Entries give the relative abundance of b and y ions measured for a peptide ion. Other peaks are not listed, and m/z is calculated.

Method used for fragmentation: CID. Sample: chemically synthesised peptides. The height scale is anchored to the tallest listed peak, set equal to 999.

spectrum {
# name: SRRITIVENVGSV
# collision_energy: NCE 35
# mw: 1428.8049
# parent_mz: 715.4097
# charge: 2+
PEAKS
(205.118 9) "y2"
(244.140 85) "b2"
(262.140 21) "y3"
(361.208 26) "y4"
(364.232 33) "b6^2"
(400.242 101) "b3"
(413.767 120) "b7^2"
(475.251 40) "y5"
(478.288 999) "b8^2"
(513.326 88) "b4"
(535.309 591) "b9^2"
(584.844 285) "b10^2"
(593.843 6) "y11^2"
(604.294 80) "y6"
(613.354 274) "b11^2"
(656.870 563) "b12^2"
(703.362 44) "y7"
(727.457 49) "b6"
(816.446 4) "y8"
(826.526 92) "b7"
(917.494 17) "y9"
(955.568 180) "b8"
(1030.578 14) "y10"
(1069.611 47) "b9"
(1168.680 16) "b10"
(1186.679 98) "y11"
(1225.701 11) "b11"
}

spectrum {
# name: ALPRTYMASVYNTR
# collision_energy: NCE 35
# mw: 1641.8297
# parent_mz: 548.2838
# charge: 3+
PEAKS
(175.119 15) "y1"
(185.128 66) "b2"
(270.169 2) "b5^2"
(276.167 32) "y2"
(277.140 34) "y4^2"
(282.181 1) "b3"
(326.674 49) "y5^2"
(351.700 30) "b6^2"
(370.190 97) "y6^2"
(390.210 170) "y3"
(405.709 74) "y7^2"
(417.221 95) "b7^2"
(438.282 7) "b4"
(452.739 240) "b8^2"
(471.229 48) "y8^2"
(496.255 167) "b9^2"
(539.330 101) "b5"
(553.273 711) "y4"
(603.285 5) "y10^2"
(627.321 92) "b11^2"
(652.341 155) "y5"
(681.335 7) "y11^2"
(684.342 54) "b12^2"
(702.393 32) "b6"
(729.862 999) "y12^2"
(734.866 17) "b13^2"
(739.373 189) "y6"
(786.404 1) "y13^2"
(810.410 63) "y7"
(833.434 70) "b7"
(904.471 93) "b8"
(941.451 19) "y8"
(991.503 56) "b9"
(1090.571 24) "b10"
(1205.562 1) "y10"
(1253.635 1) "b11"
(1361.663 1) "y11"
}

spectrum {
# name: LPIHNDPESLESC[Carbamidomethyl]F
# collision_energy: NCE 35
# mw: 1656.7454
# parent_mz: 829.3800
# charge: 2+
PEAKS
(324.228 16) "b3"
(326.117 194) "y2"
(394.208 3) "b7^2"
(413.149 208) "y3"
(458.730 22) "b8^2"
(461.287 26) "b4"
(502.246 36) "b9^2"
(542.192 143) "y4"
(575.330 54) "b5"
(623.309 146) "b11^2"
(655.276 122) "y5"
(666.825 122) "b12^2"
(690.357 644) "b6"
(724.312 96) "y12^2"
(742.308 210) "y6"
(746.840 494) "b13^2"
(772.838 211) "y13^2"
(787.410 126) "b7"
(871.350 60) "y7"
(916.452 433) "b8"
(968.403 565) "y8"
(1003.484 202) "b9"
(1083.430 57) "y9"
(1116.568 721) "b10"
(1197.473 66) "y10"
(1245.611 999) "b11"
(1332.643 368) "b12"
(1334.532 55) "y11"
(1447.616 13) "y12"
(1492.674 12) "b13"
}

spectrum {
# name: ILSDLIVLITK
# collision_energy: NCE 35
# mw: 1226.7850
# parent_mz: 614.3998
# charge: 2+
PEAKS
(227.175 162) "b2"
(248.160 56) "y2"
(287.202 1) "y5^2"
(314.207 22) "b3"
(361.245 125) "y3"
(400.286 3) "y7^2"
(429.234 54) "b4"
(474.329 172) "y4"
(501.316 23) "y9^2"
(542.318 132) "b5"
(557.858 35) "y10^2"
(573.397 180) "y5"
(655.403 105) "b6"
(686.481 224) "y6"
(754.471 156) "b7"
(799.565 70) "y7"
(867.555 127) "b8"
(914.592 71) "y8"
(980.639 99) "b9"
(1001.624 999) "y9"
(1081.687 26) "b10"
(1114.708 46) "y10"
}

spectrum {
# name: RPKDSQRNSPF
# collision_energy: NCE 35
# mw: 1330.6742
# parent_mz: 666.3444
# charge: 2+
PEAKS
(254.161 36) "b2"
(263.139 78) "y2"
(350.171 25) "y3"
(382.256 101) "b3"
(434.741 78) "b7^2"
(491.762 225) "b8^2"
(497.283 935) "b4"
(535.279 78) "b9^2"
(584.315 239) "b5"
(588.294 215) "y10^2"
(620.315 106) "y5"
(712.374 30) "b6"
(748.374 7) "y6"
(835.406 999) "y7"
(868.475 12) "b7"
(950.433 219) "y8"
(1078.528 45) "y9"
(1175.580 179) "y10"
}

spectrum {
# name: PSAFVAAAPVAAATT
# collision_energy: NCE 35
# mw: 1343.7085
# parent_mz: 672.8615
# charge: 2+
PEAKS
(185.092 1) "b2"
(221.113 19) "y2"
(256.129 18) "b3"
(292.150 9) "y3"
(363.187 8) "y4"
(403.198 33) "b4"
(434.225 31) "y5"
(502.266 188) "b5"
(533.293 5) "y6"
(573.303 119) "b6"
(630.346 911) "y7"
(644.340 485) "b7"
(701.383 436) "y8"
(715.377 999) "b8"
(772.420 91) "y9"
(812.430 19) "b9"
(843.457 230) "y10"
(911.499 70) "b10"
(942.525 28) "y11"
(982.536 46) "b11"
(1053.573 68) "b12"
(1089.594 9) "y12"
(1124.610 111) "b13"
(1160.631 1) "y13"
(1225.658 6) "b14"
(1247.663 1) "y14"
}

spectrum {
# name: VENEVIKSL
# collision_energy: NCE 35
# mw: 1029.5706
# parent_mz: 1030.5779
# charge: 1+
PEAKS
(343.161 246) "b3"
(347.229 140) "y3"
(460.313 166) "y4"
(472.204 237) "b4"
(559.381 55) "y5"
(571.272 507) "b5"
(684.356 606) "b6"
(688.424 16) "y6"
(802.467 184) "y7"
(812.451 105) "b7"
(899.483 999) "b8"
(931.509 19) "y8"
}